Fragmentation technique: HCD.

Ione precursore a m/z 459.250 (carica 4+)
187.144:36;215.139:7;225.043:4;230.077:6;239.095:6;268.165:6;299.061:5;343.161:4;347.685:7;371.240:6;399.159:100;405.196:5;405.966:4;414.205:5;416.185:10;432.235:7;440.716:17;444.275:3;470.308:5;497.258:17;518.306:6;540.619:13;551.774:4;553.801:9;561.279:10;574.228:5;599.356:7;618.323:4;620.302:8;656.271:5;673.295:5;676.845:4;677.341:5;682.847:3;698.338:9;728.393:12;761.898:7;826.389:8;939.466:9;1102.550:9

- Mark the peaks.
  m/z 432.235: y3
m/z 561.279: y4
m/z 698.338: y5
m/z 826.389: y6
m/z 939.466: y7
m/z 1102.550: y8
m/z 551.774: y8^2
m/z 620.302: y9^2
m/z 676.845: y10^2
m/z 761.898: y12^2
m/z 540.619: y13^3
m/z 215.139: b2
m/z 187.144: a2
m/z 268.165: internal-IPG
m/z 518.306: internal-PGILH
m/z 677.341: y10^2+i

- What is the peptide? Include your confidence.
  * TIPGILHYIQHEWAR (near certain, 99%)

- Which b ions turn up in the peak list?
  b2.

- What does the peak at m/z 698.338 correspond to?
  The ion y5 gives the peak at m/z 698.338; it corresponds to the last 5 residues (HEWAR), charge 1+.

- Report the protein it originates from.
  Striatin-3 (STRN3, Q13033), residues 64 to 78.

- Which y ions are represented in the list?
  y3, y4, y5, y6, y7, y8, y9, y10, y12 and y13.